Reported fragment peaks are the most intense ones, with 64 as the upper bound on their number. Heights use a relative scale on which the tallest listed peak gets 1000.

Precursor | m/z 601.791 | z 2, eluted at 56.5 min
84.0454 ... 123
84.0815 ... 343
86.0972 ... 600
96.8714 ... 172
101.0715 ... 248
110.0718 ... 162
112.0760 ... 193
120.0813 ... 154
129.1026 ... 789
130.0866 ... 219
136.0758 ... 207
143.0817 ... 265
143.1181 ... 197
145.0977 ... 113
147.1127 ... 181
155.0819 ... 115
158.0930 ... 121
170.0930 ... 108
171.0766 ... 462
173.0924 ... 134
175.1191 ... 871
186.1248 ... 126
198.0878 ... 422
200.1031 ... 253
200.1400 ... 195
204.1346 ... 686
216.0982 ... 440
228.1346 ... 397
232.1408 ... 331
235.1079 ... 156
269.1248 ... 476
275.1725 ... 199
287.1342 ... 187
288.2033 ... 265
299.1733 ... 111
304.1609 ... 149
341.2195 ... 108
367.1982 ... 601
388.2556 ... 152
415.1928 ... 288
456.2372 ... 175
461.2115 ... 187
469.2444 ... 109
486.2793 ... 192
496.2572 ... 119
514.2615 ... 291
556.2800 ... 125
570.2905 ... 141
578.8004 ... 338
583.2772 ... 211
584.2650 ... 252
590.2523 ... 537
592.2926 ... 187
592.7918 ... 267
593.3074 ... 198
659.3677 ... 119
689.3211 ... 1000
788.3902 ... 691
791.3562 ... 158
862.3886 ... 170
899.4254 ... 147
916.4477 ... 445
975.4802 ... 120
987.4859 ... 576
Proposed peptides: {"[Carbamidomethyl]-GTAQVVENDGR": 0.70}
Measured neutral mass: 1201.567 Da
Fragment annotation: 84.05 [immonium E-H2O], 101.07 [immonium Q], 145.10 [internal TA-CO], 155.08 [internal TA-H2O], 158.09 [y1-NH3], 173.09 [internal TA], 175.12 [y1], 198.09 [b2-H2O], 200.10 [internal AQ], 200.14 [internal QV-CO], 216.10 [b2], 228.13 [internal QV], 232.14 [y2], 269.12 [b3-H2O], 287.13 [b3], 299.17 [internal AQV], 415.19 [b4], 461.21 [y4], 514.26 [b5], 590.25 [y5], 592.79 [p-H2O 2+], 689.32 [y6], 788.39 [y7], 899.43 [y8-NH3], 916.45 [y8], 987.49 [y9]

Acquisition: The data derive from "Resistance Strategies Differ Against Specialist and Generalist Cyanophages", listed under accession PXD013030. The peptides come from proteins digested with trypsin. For these measurements the instrument was Q Exactive and fragmentation was done by HCD.